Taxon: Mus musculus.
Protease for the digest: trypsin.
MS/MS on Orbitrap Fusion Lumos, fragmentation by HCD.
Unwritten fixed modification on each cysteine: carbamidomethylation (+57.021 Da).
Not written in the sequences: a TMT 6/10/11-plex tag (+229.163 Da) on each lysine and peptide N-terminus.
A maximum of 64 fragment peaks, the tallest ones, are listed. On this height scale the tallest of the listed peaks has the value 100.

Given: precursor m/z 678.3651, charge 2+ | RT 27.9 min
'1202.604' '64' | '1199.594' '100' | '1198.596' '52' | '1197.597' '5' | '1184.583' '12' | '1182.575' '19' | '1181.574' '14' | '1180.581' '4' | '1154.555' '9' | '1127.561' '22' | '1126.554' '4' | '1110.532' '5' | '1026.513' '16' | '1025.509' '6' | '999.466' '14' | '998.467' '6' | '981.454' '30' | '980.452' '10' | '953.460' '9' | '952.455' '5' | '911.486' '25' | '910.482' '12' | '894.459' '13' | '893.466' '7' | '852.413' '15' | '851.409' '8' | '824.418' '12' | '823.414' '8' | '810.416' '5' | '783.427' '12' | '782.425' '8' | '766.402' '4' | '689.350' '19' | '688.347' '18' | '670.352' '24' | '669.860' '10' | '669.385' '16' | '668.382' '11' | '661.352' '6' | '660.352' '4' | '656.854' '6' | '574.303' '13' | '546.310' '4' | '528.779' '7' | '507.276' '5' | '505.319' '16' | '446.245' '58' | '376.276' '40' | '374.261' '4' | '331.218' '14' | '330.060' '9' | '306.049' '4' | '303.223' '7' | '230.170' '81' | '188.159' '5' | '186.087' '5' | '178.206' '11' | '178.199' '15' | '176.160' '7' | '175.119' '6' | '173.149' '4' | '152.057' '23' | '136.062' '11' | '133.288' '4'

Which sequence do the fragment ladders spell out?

Since the precursor at m/z 678.3651 has charge 2+, its neutral mass is 1354.716 Da.

We read the y series from the C-terminus, starting from water plus a proton (19.018):
y1 376.276: +357.258 = K(+229.16)
y2 505.319: +129.043 = E
y3 668.382: +163.063 = Y
y4 782.425: +114.043 = N
y5 910.482: +128.057 = Q
y6 1025.509: +115.027 = D
Difference between MH+ and the last y ion: 330.21 = T with the terminal +229.16

Stepping through the b ions from the N-terminus, beginning from a proton (1.007):
b1 331.218: +330.211 = T with the terminal +229.16
b2 446.245: +115.027 = D
b3 574.303: +128.058 = Q
b4 688.347: +114.044 = N
b5 851.409: +163.062 = Y
b6 980.452: +129.043 = E
MH+ - H2O - last b ion: 357.26 = K(+229.16)

We match the spectrum to TDQNYEK, calculated mass 1354.713 Da.

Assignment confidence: 0.99
Peak labels: 230.170 (cleaved tag), 446.245 (b2+), 376.276 (y1+), 688.347 (b4+), 505.319 (y2+), 331.218 (b1+), 574.303 (b3+), 910.482 (y5+), 668.382 (y3+), 980.452 (b6+), 823.414 (a5+), 782.425 (y4+), 851.409 (b5+), 303.223 (a1+), 1025.509 (y6+), 952.455 (a6+), 546.310 (a3+), 660.352 (a4+)